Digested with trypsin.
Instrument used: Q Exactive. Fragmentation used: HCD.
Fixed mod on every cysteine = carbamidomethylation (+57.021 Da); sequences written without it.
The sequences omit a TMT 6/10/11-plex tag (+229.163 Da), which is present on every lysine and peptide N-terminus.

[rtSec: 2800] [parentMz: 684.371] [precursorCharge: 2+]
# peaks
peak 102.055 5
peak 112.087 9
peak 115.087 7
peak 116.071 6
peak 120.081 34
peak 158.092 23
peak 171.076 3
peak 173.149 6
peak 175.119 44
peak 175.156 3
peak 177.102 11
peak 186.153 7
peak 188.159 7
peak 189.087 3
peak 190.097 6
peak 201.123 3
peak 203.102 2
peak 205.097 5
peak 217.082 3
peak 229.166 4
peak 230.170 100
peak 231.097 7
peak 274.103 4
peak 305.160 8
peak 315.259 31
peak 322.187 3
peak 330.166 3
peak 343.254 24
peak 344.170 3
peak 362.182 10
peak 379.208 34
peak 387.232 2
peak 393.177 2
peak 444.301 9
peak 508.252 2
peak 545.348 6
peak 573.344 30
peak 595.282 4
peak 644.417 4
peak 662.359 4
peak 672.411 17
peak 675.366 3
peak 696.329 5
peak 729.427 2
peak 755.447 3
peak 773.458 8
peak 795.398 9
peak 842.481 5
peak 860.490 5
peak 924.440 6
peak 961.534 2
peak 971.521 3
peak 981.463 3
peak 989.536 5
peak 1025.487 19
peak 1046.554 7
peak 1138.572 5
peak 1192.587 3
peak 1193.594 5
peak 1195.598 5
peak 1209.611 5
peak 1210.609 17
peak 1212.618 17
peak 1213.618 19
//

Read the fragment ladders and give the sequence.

In neutral form, the 2+ precursor at m/z 684.371 has a mass of 1366.727 Da.

y ions: C-terminus first, starting mass water plus a proton (19.018):
y1 175.119: +156.101 = R
y2 322.187: +147.068 = F
y3 379.208: +57.021 = G
y4 508.252: +129.044 = E
y5 595.282: +87.030 = S
y6 696.329: +101.047 = T
y7 795.398: +99.069 = V
y8 924.440: +129.042 = E
y9 1025.487: +101.047 = T
Delta mass, final y ion to intact peptide (MH+): 342.25 = L/I with the terminal +229.16

b ladder as read from the N-terminus, with a proton (1.007) as the base:
b1 343.254: +342.247 = L/I with the terminal +229.16
b2 444.301: +101.047 = T
b3 573.344: +129.043 = E
b4 672.411: +99.067 = V
b5 773.458: +101.047 = T
b6 860.490: +87.032 = S
b7 989.536: +129.046 = E
b8 1046.554: +57.018 = G
MH+ - H2O - last b ion: 303.17 = tentatively F + R, order unknown

Peptide match ITEVTSEGFR; calc. mass 1366.730 Da. The mass differences alone cannot distinguish L from I.

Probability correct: 0.99
Fragment assignments:
m/z 230.170: tag ion
m/z 175.119: y(1)
m/z 120.081: imm F
m/z 379.208: y(3)
m/z 315.259: a(1)
m/z 573.344: b(3)
m/z 343.254: b(1)
m/z 158.092: y(1)-NH3
m/z 1025.487: y(9)
m/z 672.411: b(4)
m/z 177.102: internal GF-CO
m/z 362.182: y(3)-NH3
m/z 795.398: y(7)
m/z 444.301: b(2)
m/z 112.087: imm R-NH3
m/z 773.458: b(5)
m/z 305.160: y(2)-NH3
m/z 231.097: internal TE
m/z 1046.554: b(8)
m/z 924.440: y(8)
m/z 545.348: a(3)
m/z 989.536: b(7)
m/z 102.055: imm E
m/z 205.097: internal GF
m/z 860.490: b(6)
m/z 696.329: y(6)
m/z 842.481: b(6)-H2O
m/z 274.103: internal SEG
m/z 595.282: y(5)
m/z 644.417: a(4)
m/z 189.087: internal TS
m/z 217.082: internal SE
m/z 330.166: internal TEV
m/z 322.187: y(2)
m/z 755.447: b(5)-H2O
m/z 171.076: internal TS-H2O
m/z 675.366: precursor-H2O^2
m/z 971.521: b(7)-H2O
m/z 201.123: internal VT
m/z 508.252: y(4)
m/z 203.102: internal TE-CO
m/z 961.534: a(7)